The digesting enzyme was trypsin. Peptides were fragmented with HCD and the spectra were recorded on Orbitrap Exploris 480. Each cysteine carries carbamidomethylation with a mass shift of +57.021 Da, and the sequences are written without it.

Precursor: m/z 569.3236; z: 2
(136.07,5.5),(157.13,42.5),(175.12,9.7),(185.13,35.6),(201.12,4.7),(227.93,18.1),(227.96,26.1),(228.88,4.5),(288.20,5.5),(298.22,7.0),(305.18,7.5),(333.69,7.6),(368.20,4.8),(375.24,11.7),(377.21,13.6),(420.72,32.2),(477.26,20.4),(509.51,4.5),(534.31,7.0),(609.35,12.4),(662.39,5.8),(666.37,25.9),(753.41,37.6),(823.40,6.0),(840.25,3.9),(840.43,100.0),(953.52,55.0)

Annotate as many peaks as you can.
y_1 = 175.12 | y_2 = 288.20 | y_3 = 375.24 | y_5 = 609.35 | y_5^2 = 305.18 | y_6 = 666.37 | y_6^2 = 333.69 | y_7 = 753.41 | y_7^2 = 377.21 | y_8 = 840.43 | y_8^2 = 420.72 | y_9 = 953.52 | y_9^2 = 477.26 | b_2 = 185.13 | b_3 = 298.22 | y_7-18^2 = 368.20 | a_2 = 157.13 | int LS = 201.12

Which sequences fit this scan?
ALLSSGPHSLR
Estimated probability: 0.99

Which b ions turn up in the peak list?
b2 and b3.